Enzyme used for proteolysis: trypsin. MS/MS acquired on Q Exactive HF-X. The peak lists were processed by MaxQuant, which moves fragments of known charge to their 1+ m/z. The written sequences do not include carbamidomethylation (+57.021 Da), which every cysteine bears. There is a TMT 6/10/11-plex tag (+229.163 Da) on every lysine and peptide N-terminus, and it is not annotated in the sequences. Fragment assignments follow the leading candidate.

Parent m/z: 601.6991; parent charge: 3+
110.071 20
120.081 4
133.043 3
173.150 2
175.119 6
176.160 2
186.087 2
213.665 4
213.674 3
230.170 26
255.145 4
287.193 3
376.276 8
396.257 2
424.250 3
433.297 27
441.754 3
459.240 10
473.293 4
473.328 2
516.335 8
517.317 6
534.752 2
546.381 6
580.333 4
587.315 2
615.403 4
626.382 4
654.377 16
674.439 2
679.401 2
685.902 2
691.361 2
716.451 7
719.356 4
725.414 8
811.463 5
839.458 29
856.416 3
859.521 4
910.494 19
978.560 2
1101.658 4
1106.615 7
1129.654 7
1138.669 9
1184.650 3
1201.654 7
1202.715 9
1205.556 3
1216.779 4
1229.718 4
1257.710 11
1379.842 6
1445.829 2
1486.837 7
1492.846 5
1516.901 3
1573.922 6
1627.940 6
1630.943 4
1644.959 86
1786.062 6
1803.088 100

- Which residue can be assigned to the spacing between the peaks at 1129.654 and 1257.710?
  It works out to 128.056, which fits glutamine (Q) (residue mass 128.059).

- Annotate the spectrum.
  376.276: y1
433.297: y2
546.381: y3
674.439: y4
859.521: y6
1216.779: y7
1379.842: y8
1516.901: y9
287.193: b1
424.250: b2
587.315: b3
1129.654: b6
1257.710: b7
685.902: b8(2+)
396.257: a2
1101.658: a6
1229.718: a7
1803.088: parent
110.071: immonium H
230.170: intact tag

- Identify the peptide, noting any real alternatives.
  GHYKGQQIGK (confidence 0.99)

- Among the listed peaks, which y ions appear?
  y1, y2, y3, y4, y6, y7, y8 and y9.